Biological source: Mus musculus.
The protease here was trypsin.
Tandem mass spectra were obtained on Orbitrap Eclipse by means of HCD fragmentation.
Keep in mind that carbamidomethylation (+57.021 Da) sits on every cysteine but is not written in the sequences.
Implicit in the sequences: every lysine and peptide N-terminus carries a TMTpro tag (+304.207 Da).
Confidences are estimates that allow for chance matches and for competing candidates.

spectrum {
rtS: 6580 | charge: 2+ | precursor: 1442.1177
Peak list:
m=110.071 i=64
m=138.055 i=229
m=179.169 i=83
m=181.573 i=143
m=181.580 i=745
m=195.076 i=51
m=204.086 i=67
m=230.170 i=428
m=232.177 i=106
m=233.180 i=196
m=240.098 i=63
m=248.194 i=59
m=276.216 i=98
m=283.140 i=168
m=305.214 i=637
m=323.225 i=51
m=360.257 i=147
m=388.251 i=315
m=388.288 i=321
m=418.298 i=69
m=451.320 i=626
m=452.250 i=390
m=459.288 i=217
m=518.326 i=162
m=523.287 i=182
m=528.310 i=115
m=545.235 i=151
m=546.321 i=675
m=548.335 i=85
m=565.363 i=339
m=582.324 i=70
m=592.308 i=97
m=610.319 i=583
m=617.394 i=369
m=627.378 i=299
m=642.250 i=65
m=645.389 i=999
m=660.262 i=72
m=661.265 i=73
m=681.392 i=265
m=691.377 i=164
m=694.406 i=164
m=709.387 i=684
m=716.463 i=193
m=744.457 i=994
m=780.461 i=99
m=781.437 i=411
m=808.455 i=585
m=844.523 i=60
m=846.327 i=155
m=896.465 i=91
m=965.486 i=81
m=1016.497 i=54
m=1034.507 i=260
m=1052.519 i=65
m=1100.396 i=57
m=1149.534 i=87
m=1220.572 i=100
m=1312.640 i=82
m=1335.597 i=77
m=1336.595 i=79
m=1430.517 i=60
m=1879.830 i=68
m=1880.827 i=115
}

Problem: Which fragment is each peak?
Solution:
| m/z | ion |
|---|---|
| 283.14 | internal PGQ |
| 305.21 | intact tag |
| 451.32 | y1 |
| 452.25 | b1 |
| 459.29 | b2-CH4SO |
| 523.29 | b2 |
| 545.24 | internal PGQFD |
| 546.32 | b3-CH4SO |
| 548.34 | y2-NH3 |
| 565.36 | y2 |
| 582.32 | a3 |
| 592.31 | b3-H2O |
| 610.32 | b3 |
| 645.39 | b4-CH4SO |
| 660.26 | internal PGQFDD |
| 681.39 | a4 |
| 691.38 | b4-H2O |
| 694.41 | y3 |
| 709.39 | b4 |
| 744.46 | b5-CH4SO |
| 780.46 | a5 |
| 781.44 | y4 |
| 808.46 | b5 |
| 896.47 | y5 |
| 965.49 | y6-H3PO4 |

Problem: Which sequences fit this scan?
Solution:
  M[Oxidation]ASVVPGQFDDADS[Phospho]S[Phospho]DSENK (99%)

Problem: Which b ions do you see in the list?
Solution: b1, b2, b3, b4 and b5.

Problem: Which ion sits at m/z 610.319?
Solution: The signal at m/z 610.319 is annotated b3: the first 3 residues (MAS), charge 1+.

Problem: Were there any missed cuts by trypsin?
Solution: No, none.